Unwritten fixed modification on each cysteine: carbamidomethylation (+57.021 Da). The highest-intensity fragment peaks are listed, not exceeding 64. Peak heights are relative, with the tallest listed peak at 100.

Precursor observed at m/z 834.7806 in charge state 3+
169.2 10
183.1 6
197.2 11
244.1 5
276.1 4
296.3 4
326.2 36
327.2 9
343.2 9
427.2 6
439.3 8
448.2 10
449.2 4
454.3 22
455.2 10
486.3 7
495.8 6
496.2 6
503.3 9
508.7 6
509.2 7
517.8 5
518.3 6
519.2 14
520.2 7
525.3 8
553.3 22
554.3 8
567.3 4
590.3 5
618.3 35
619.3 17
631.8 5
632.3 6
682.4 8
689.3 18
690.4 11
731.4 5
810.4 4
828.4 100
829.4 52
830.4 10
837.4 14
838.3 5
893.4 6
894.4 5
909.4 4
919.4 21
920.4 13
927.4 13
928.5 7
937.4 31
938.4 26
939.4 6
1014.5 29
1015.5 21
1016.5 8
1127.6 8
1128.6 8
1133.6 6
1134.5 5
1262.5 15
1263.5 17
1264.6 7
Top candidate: FYHAVAFTPVELISVPIDQVEK
P(correct): 99%
PTMs: none
Elemental formula: C119H180N26O33
Precursor error: -0.3 ppm
Backbone bonds with an ion: 14 of 21
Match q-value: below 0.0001
Marked peaks: 276.1 = y2; 448.2 = b3; 486.3 = y4-17; 503.3 = y4; 517.8 = b9^2+; 519.2 = b4; 567.3 = b10^2+; 590.3 = a5; 618.3 = y5 or b5; 632.3 = b11^2+; 689.3 = b6; 731.4 = y6; 810.4 = y7-18; 828.4 = y7; 829.4 = y7 13C; 919.4 = b8-18; 920.4 = b8-18 13C; 927.4 = y8; 928.5 = y8 13C; 937.4 = b8; 1014.5 = y9; 1015.5 = y9 13C; 1127.6 = y10; 1133.6 = b10; 1134.5 = b10 13C; 1262.5 = b11

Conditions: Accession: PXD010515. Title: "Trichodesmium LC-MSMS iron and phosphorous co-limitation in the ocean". Sample from Trichodesmium erythraeum IMS101. Recorded for this sample: strain: IMS101. Enzyme: trypsin. Measured on Orbitrap Fusion. Low-resolution MS/MS; allow 0.5 m/z on fragment masses.